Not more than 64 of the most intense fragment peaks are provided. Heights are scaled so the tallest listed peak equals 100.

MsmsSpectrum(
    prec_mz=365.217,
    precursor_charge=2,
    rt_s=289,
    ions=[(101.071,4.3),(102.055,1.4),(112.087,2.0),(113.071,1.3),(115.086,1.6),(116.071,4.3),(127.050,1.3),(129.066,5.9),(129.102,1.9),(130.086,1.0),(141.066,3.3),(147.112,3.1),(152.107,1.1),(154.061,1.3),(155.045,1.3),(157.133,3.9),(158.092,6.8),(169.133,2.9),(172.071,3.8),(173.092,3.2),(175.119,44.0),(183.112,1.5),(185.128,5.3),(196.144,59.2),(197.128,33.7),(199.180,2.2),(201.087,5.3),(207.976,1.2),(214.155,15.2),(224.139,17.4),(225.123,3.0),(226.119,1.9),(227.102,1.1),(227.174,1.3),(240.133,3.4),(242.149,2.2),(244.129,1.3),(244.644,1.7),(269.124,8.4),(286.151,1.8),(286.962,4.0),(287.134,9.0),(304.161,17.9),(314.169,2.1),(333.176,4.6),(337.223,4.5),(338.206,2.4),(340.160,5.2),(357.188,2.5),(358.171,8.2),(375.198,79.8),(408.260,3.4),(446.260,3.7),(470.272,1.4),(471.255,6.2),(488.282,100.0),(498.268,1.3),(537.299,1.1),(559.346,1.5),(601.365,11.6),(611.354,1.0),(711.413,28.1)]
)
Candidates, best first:
* GALLAER (confidence 65%)
* GALLEAR (confidence 10%)
* none of these (confidence 25%)
The peaks leave doubt about the order of one residue pair.
Precursor neutral mass: 728.419 Da
Marked peaks (best match): a2 (101.071), E immonium (102.055), R-NH3 immonium (112.087), b2 (129.066), internal-AL-CO (157.133), y1-NH3 (158.092), internal-AE-CO (173.092), y1 (175.119), internal-AL (185.128), internal-LL-CO (199.180), internal-AE (201.087), a3 (214.155), b3-H2O (224.139), internal-LL (227.174), b3 (242.149), y4²⁺ (244.644), y2-H2O (286.151), y2-NH3 (287.134), y2 (304.161), internal-LAE (314.169), b4-H2O (337.223), y3-H2O (357.188), y3-NH3 (358.171), y3 (375.198), b5-H2O (408.260), y4-H2O (470.272), y4-NH3 (471.255), y4 (488.282), b6-H2O (537.299), y5 (601.365)

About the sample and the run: Proteins were subjected to digestion with trypsin. Instrument for these spectra: Orbitrap Fusion Lumos.